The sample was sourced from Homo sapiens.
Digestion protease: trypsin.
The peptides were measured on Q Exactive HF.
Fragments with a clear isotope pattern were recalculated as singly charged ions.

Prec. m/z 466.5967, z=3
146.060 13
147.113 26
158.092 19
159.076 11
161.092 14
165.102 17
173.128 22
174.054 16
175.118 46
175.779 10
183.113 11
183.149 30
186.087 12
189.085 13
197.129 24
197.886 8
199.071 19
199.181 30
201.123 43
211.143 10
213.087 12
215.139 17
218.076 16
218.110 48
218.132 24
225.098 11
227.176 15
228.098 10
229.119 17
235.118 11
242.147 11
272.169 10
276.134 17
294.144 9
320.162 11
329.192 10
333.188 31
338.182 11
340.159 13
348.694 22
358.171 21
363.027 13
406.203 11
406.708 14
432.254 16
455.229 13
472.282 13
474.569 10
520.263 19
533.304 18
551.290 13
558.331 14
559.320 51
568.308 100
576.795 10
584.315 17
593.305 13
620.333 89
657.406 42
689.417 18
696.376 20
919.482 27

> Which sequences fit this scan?
KNDPLPISTVGTR
Certainty: 0.99

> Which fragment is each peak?
175.118 y1, 333.188 y3, 432.254 y4, 533.304 y5, 620.333 y6, 472.282 y9(2+), 358.171 b3, 455.229 b4, 568.308 b5, 158.092 y1-NH3, 340.159 b3-H2O

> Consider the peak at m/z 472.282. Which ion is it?
The peak at m/z 472.282 belongs to y9(2+), i.e. the last 9 residues (LPISTVGTR), charge 2+.

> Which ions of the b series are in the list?
b3, b4 and b5.

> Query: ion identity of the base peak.
Peak m/z 568.308 -> b5: the first 5 residues (KNDPL), charge 1+.

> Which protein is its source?
Integrator complex subunit 13 (INTS13, Q9NVM9), residues 507 to 519.